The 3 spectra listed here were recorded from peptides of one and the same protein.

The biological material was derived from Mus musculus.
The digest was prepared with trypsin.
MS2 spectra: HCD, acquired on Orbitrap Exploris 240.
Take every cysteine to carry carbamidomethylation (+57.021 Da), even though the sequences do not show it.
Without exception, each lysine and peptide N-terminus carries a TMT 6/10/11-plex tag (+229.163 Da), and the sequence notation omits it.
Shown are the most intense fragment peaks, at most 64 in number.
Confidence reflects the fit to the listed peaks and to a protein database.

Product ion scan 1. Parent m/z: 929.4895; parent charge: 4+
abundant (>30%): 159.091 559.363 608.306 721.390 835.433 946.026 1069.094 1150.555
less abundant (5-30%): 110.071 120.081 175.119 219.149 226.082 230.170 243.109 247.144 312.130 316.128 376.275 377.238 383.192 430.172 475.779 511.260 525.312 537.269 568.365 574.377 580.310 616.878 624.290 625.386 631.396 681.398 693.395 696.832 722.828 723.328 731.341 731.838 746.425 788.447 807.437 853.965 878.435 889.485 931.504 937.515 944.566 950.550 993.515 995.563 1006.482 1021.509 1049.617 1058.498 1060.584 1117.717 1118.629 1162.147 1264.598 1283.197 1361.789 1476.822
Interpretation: FCALNWENQSVFVLAMVDEDKKNNR
Probability: 99%
Ion assignments: imm(F) (120.08), imm(W) (159.09), y1 (175.12), internal VF-CO (219.15), tag ion (230.17), internal NQ (243.11), internal VF (247.14), internal WE (316.13), b1 (377.24), internal NWE (430.17), b2 (537.27), y5++ (559.36), a3 (580.31), b3 (608.31), y6++ (616.88), y7++ (681.40), a4 (693.40), b4 (721.39), y9++ (788.45), a5 (807.44), b5 (835.43), y10++ (853.97), y11++ (889.49), y12-NH3++ (937.52), y12++ (946.03), a6 (993.52), y13++ (995.56), b6 (1021.51), y14-NH3++ (1060.58), y14++ (1069.09), y5 (1117.72), y15++ (1118.63), b7 (1150.56), y16++ (1162.15), b8 (1264.60), y18++ (1283.20), y7 (1361.79), y8 (1476.82)

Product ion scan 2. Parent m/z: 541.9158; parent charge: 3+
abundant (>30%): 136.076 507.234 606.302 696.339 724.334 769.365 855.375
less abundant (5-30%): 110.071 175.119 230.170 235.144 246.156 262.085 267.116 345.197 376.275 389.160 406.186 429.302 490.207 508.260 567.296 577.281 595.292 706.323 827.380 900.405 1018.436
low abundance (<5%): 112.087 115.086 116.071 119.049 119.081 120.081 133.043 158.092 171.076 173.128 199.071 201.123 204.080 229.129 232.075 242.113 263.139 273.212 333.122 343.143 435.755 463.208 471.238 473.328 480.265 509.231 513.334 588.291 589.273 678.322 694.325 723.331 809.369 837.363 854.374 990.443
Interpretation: DYSEMYVTCAR
Probability: 99%
Ion assignments: imm(R-NH3) (112.09), imm(C(cam)) (133.04), imm(Y) (136.08), y1-NH3 (158.09), internal VT-CO (173.13), y1 (175.12), internal VT (201.12), internal CA-CO (204.08), y2-NH3 (229.13), tag ion (230.17), internal CA (232.08), internal YV-CO (235.14), y2 (246.16), internal TC (262.09), internal YV (263.14), internal TCA (333.12), b1 (345.20), y3-NH3 (389.16), y3 (406.19), a2 (480.27), y4-NH3 (490.21), y4 (507.23), b2 (508.26), a3 (567.30), b3-H2O (577.28), y5-H2O (588.29), y5-NH3 (589.27), b3 (595.29), y5 (606.30), a4 (696.34), b4-H2O (706.32), b4 (724.33), y6 (769.37), a5 (827.38), b5-H2O (837.36), b5 (855.38), y7 (900.41), a6 (990.44), b6 (1018.44)

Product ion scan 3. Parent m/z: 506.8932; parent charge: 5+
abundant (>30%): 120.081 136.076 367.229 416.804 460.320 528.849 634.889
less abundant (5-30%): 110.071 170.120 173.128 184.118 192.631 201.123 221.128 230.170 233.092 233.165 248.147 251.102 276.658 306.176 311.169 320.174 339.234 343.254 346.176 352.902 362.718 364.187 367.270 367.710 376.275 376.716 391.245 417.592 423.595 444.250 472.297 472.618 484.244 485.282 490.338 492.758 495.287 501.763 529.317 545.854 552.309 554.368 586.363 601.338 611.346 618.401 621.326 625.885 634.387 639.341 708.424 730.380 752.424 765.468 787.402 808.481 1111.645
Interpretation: HQGSLYSLFPDHSVKK
Probability: 99%
Ion assignments: imm(H) (110.07), imm(F) (120.08), imm(Y) (136.08), internal SL-CO (173.13), b1++ (184.12), internal SL (201.12), tag ion (230.17), internal YS-H2O (233.09), b2++ (248.15), internal YS (251.10), b3++ (276.66), b4-H2O++ (311.17), b4++ (320.17), a1 (339.23), internal SLY-H2O (346.18), y5+++ (352.90), internal SLY (364.19), b1 (367.23), y2++ (367.27), b5-H2O++ (367.71), y1 (376.28), b5++ (376.72), y6+++ (391.25), y3++ (416.80), y7+++ (423.60), y4++ (460.32), y8+++ (472.62), b7-H2O++ (492.76), b2 (495.29), b7++ (501.76), y5++ (528.85), b3 (552.31), y6++ (586.36), a4 (611.35), b4-H2O (621.33), y7-H2O++ (625.89), y7++ (634.89), b4 (639.34), y8++ (708.42), b5 (752.42), y10++ (808.48)

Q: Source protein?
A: Regucalcin (Rgn, Q64374).

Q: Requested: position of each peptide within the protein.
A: FCALNWENQSVFVLAMVDEDKKNNR (77-101), HQGSLYSLFPDHSVKK (130-145), DYSEMYVTCAR (254-264).

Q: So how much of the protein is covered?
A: 17% of the protein: 52 of 299 residues.